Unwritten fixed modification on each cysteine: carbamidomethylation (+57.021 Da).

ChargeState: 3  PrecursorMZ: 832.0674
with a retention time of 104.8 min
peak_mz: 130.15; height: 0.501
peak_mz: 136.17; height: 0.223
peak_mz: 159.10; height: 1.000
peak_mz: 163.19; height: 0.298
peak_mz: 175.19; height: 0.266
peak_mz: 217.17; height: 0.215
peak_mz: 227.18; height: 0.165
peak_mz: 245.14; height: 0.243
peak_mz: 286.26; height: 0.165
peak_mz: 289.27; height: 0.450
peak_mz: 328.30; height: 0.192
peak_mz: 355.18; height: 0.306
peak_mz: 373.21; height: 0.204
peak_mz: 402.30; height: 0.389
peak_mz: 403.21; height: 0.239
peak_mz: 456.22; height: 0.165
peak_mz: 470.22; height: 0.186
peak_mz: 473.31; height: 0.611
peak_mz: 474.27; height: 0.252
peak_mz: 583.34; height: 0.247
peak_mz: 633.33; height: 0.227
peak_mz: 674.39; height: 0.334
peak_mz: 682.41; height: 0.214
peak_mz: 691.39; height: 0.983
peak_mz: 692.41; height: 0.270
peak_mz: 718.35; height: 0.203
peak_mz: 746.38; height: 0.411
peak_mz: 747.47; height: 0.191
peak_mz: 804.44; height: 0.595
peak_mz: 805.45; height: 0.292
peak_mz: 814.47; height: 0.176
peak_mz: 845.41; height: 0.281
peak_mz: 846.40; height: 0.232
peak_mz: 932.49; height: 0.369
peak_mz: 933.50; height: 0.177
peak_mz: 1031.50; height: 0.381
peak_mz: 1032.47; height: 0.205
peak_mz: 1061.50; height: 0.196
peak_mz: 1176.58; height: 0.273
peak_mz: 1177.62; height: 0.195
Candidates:
#1 YPETAALVADWTDEQIW[Dioxidation]ALNR (fairly confident, 90%)
Modifications: dioxidation on W17
Error: -0.3 ppm
Share of listed intensity explained: 68%
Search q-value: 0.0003
Observed mass: 2493.180 Da
Matched peaks:
- 159.10: immonium W
- 175.19: y(1)
- 289.27: y(2)
- 402.30: y(3)
- 456.22: y(4)-NH3
- 473.31: y(4)
- 474.27: y(4) M+1
- 633.33: b(6)
- 674.39: y(5)-NH3
- 691.39: y(5)
- 692.41: y(5) M+1
- 746.38: b(7)
- 747.47: b(7) M+1
- 804.44: y(6)
- 805.45: y(6) M+1
- 845.41: b(8)
- 932.49: y(7)
- 933.50: y(7) M+1
- 1031.50: b(10)
- 1032.47: b(10) M+1
- 1061.50: y(8)
- 1176.58: y(9)
- 1177.62: y(9) M+1

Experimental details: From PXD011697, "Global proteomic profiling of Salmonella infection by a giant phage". The sample: organism: Salmonella enterica serovar Typhimurium; material: cells; medium: M9CA medium with glucose. Protease used: trypsin. What were the spectra measured on? Orbitrap Fusion Lumos. Fragment tolerance: 0.5 m/z.